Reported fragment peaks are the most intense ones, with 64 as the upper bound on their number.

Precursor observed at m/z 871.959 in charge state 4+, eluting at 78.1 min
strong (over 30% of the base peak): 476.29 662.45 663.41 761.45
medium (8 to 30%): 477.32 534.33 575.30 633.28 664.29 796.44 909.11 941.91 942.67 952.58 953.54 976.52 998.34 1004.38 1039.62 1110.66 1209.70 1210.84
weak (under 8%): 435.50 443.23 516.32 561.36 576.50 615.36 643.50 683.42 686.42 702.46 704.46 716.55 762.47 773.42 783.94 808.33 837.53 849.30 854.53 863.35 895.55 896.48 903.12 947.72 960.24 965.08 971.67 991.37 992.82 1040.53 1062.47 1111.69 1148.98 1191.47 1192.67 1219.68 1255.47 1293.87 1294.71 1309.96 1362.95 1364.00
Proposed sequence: LTITMTFDELKPTLDQAYKDIASQVSVPGFR
Confidence: 90%
Intensity explained: 51%; Bonds covered: 8 of 30; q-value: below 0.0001; Protein's organism: Cutibacterium granulosum; Observed mass: 3483.807 Da
Assignments:
* 476.29 = y4
* 575.30 = y5 +V
* 662.45 = y6 +S
* 761.45 = y7 +V
* 976.52 = y9 +SQ
* 702.46 = y13++
* 783.94 = y14++ +Y
* 960.24 = b17++
* 1219.68 = b21++
* 909.11 = b24+++ +ASQ
* 941.91 = b25+++ +V
* 477.32 = y4 M+1
* 576.50 = y5 M+1
* 663.41 = y6 M+1
* 762.47 = y7 M+1

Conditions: Organism: Cutibacterium granulosum DSM 20700. The digestion used trypsin. Setup: Orbitrap Fusion Lumos, CID. Expect fragment mass errors of up to 0.5 m/z.